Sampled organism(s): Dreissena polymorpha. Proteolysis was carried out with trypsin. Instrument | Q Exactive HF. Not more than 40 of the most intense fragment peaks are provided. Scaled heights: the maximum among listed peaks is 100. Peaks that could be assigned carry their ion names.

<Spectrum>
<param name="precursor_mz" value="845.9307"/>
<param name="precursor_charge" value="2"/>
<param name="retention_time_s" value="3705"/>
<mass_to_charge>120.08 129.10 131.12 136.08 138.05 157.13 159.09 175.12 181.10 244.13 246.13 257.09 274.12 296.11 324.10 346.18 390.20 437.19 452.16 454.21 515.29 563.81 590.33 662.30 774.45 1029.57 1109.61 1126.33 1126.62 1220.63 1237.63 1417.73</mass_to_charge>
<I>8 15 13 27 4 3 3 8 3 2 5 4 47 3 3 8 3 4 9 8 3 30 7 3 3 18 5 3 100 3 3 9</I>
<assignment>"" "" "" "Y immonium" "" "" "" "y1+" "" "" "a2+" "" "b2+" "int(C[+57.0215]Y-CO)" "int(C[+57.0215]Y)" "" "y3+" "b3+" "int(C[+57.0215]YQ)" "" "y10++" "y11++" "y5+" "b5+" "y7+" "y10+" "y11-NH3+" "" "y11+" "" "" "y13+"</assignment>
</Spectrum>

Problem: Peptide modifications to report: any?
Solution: Yep: carbamidomethylation on C2.

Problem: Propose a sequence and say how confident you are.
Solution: {"IC[+57.0215]YQPPSAALSINTR": "near certain, 99%"}